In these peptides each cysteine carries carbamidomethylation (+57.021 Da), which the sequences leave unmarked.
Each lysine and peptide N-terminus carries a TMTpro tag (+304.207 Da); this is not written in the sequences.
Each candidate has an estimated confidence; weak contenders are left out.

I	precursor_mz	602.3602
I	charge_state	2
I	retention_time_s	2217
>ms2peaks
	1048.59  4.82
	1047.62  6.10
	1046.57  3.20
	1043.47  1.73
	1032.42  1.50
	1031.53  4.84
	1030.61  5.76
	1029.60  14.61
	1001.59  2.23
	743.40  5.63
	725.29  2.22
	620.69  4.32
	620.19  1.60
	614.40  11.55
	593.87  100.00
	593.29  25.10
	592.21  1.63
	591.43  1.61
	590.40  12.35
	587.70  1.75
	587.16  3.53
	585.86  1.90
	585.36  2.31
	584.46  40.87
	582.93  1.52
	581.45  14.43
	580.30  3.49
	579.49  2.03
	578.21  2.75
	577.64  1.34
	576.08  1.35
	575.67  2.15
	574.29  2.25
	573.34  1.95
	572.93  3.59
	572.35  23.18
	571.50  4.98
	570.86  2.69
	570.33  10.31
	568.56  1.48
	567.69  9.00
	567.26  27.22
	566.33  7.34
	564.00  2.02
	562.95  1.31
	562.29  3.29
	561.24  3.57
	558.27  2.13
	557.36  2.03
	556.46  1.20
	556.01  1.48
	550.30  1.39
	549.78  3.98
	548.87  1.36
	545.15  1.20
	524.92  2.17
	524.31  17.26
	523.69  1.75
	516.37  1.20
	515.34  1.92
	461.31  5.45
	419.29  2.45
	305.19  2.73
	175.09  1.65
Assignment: REPLSAAR
Confidence: strong, 85%
Other possibilities: something unlisted - very weak, 15%
PTMs: only the fixed ones | Molecular formula: C45[13C]7H91N15[15N]2O15 | Calculated mass: 1202.7056 Da | Intensity explained: 24% | Bonds covered: 3 of 7 | Protein match: Aldehyde dehydrogenase (KY5_6966c, A0A291QKI1) | Position in protein: 160-167
Peak assignments:
- 175.09: y1+
- 614.40: y6+
- 743.40: y7+
- 461.31: b1+
- 590.40: b2+
- 1029.60: b7+
- 572.35: b2-H2O+
- 1001.59: a7+
- 593.29: precursor-H2O++
- 591.43: b2+ isotope
- 1030.61: b7+ isotope

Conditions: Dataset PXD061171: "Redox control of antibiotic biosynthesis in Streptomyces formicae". Species sampled: Streptomyces formicae. Sample details: material: whole-cell biomass; medium: SFM agar; time: 5 days growth. enzyme=trypsin. Acquisition details: instrument Orbitrap Eclipse, fragmentation CID. Low-resolution MS/MS; allow 0.5 m/z on fragment masses.